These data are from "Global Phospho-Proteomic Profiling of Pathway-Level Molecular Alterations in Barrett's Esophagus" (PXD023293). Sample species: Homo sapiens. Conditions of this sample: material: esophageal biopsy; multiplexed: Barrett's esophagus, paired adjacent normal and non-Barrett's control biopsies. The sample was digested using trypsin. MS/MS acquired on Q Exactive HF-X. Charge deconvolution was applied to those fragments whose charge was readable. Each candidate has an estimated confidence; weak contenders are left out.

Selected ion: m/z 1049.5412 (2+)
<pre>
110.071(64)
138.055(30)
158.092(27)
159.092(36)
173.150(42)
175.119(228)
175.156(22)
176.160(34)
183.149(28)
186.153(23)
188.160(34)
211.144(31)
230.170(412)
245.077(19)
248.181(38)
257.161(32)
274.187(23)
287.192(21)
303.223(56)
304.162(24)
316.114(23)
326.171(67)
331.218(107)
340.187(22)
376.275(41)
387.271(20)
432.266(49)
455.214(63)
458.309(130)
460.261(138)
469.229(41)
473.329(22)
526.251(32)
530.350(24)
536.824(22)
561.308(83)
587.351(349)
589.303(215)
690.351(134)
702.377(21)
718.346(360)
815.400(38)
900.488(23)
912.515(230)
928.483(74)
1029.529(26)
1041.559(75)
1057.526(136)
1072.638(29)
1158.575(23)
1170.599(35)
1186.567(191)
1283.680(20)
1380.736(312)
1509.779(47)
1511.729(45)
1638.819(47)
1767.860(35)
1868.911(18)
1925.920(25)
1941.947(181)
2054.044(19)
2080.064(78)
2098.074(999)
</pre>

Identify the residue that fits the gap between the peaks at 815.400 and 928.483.
The peaks are 113.083 apart, matching leucine or isoleucine (L/I) with residue mass 113.084.

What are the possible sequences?
(+229.16)-TEEEPLEEPLDEALVR
Confidence: 99%

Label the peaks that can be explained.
[(158.092, "y1-NH3"), (175.119, "y1"), (183.149, "internal PL-CO"), (211.144, "internal PL"), (230.170, "cleaved tag"), (245.077, "internal DE"), (257.161, "y2-NH3"), (274.187, "y2"), (303.223, "a1"), (316.114, "internal DEA"), (326.171, "internal PLD"), (331.218, "b1"), (340.187, "internal EPL"), (387.271, "y3"), (432.266, "a2"), (455.214, "internal EPLD"), (458.309, "y4"), (460.261, "b2"), (469.229, "internal EEPL"), (526.251, "internal PLDEA"), (561.308, "a3"), (587.351, "y5"), (589.303, "b3"), (690.351, "a4"), (702.377, "y6"), (718.346, "b4"), (815.400, "b5"), (900.488, "a6"), (912.515, "y8"), (928.483, "b6"), (1029.529, "a7"), (1041.559, "y9"), (1057.526, "b7"), (1158.575, "a8"), (1170.599, "y10"), (1186.567, "b8"), (1283.680, "y11"), (1380.736, "y12"), (1509.779, "y13"), (1511.729, "b11"), (1638.819, "y14"), (1767.860, "y15"), (2098.074, "precursor")]